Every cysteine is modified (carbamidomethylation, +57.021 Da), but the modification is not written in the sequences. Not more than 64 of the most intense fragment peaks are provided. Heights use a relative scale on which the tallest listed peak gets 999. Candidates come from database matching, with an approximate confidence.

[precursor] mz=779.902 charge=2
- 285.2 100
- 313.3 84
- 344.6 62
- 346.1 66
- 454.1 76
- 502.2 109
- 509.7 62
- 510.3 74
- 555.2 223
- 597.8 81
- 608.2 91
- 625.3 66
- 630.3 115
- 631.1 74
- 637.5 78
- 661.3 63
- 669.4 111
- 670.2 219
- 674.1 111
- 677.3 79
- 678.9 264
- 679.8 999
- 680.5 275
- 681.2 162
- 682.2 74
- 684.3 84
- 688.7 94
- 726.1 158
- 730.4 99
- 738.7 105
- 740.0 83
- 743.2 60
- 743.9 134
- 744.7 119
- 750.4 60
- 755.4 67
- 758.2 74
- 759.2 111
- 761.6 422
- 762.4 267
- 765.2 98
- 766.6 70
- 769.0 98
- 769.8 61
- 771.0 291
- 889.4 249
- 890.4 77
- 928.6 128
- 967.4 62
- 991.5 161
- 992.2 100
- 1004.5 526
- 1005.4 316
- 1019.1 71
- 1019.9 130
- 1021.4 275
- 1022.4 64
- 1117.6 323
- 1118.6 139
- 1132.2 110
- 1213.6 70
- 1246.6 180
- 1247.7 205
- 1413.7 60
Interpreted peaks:
346.1 → y3
608.2 → y5
889.4 → y8
1004.5 → y9
1117.6 → y10
1246.6 → y11
730.4 → y14^2
313.3 → b4
555.2 → b6
670.2 → b7
1213.6 → b12
661.3 → y6-H2O
758.2 → y7-H2O
759.2 → y7-NH3
285.2 → a4
755.4 → a8
771.0 → parent-H2O^2
890.4 → y8 isotope
1005.4 → y9 isotope
1118.6 → y10 isotope
Putative peptide: VGGVEIDIPAMMAQK
How sure: confident
Next best: -
Modified residues: none
Theoretical neutral mass: 1557.7895 Da
Share of listed intensity explained: 35%
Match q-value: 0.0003
From protein: Dihydrolipoyl dehydrogenase (KP509_15G030200, A0A8T2T6V8)
Location: 124-138
Order not fixed by the main ion series: G2-V4, I8-A10, A13-K15

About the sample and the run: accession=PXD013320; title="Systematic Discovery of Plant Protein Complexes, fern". The sample material stems from Ceratopteris richardii. Experimental condition: run type: fraction series; material: frond extract; extract: native extract, size exclusion chromatography. The sample was digested using trypsin. Acquired on Orbitrap Fusion. Fragment masses are of low resolution, good to about 0.5 m/z.